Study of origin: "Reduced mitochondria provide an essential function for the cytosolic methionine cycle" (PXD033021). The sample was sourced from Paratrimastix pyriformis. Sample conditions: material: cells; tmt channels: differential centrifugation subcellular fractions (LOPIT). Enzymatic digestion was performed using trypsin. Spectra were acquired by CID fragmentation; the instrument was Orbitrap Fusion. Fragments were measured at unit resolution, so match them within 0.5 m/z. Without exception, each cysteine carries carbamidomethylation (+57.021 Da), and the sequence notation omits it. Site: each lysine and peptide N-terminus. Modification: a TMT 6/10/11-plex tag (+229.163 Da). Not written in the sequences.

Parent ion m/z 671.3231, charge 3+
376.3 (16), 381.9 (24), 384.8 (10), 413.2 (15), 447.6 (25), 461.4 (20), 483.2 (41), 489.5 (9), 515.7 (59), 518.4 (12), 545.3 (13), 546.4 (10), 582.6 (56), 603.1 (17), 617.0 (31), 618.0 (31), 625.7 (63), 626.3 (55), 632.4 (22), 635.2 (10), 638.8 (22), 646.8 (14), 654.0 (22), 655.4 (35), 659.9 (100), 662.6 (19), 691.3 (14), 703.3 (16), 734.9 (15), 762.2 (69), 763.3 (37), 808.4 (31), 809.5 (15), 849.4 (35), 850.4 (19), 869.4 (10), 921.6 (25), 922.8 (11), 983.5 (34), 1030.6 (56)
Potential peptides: {"CLSFALNQSPDNCTR": "very likely, 90%"}
Bond coverage: 5 of 14
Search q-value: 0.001
Precursor neutral mass: 2010.947 Da
Residues whose order the peaks leave open: C1-A5, P10-R15
Marked peaks:
  381.9 y6^2+
  489.5 y8^2+
  518.4 b7^2+
  582.6 b8^2+
  603.1 y10^2+
  617.0 b9-H2O^2+
  625.7 b9^2+
  762.2 y6
  763.3 y6 M+1
  808.4 b5
  809.5 b5 M+1
  849.4 y7
  850.4 y7 M+1
  921.6 b6
  922.8 b6 M+1